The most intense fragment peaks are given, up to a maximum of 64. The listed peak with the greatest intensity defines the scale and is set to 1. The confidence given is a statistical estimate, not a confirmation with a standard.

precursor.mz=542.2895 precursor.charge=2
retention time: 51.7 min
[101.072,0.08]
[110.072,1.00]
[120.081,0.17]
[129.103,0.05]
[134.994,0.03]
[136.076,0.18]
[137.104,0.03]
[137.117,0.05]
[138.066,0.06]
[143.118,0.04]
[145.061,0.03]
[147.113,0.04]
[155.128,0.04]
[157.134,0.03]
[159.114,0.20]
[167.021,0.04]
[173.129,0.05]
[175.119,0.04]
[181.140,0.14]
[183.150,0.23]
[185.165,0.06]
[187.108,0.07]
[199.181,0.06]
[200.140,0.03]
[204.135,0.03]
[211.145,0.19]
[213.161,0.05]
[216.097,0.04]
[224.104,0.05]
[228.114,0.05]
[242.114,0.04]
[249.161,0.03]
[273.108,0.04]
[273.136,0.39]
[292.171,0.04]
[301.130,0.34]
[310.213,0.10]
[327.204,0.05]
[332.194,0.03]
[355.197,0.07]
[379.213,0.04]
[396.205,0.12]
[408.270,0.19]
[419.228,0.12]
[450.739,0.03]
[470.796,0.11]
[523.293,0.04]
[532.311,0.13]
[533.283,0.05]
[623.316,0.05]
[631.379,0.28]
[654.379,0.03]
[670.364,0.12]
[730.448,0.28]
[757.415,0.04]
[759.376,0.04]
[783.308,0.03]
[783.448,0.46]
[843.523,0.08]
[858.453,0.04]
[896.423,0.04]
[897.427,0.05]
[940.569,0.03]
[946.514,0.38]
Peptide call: HYLFDVQR(+6) (confidence 99%)
Modifications: a heavy SILAC label on R8
Elemental formula: C44[13C]6H72N14O13
Precursor error: +3.7 ppm
Bonds covered: 6 of 7
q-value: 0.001
Neutral mass: 1082.564 Da
Explained peaks: imm(Q) at 101.072, imm(H) at 110.072, imm(F) at 120.081, imm(Y) at 136.076, y1 at 181.140, a2 at 273.136, y2-NH3 at 292.171, b2 at 301.130, b3-H2O at 396.205, y3 at 408.270, y4 at 523.293, precursor-H2O²⁺ at 533.283, y5 at 670.364, y6 at 783.448, y7 at 946.514

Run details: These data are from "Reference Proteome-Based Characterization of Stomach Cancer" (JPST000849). This sample is of Homo sapiens origin. The digestion used trypsin. Spectra were acquired by HCD fragmentation; the instrument was Q Exactive.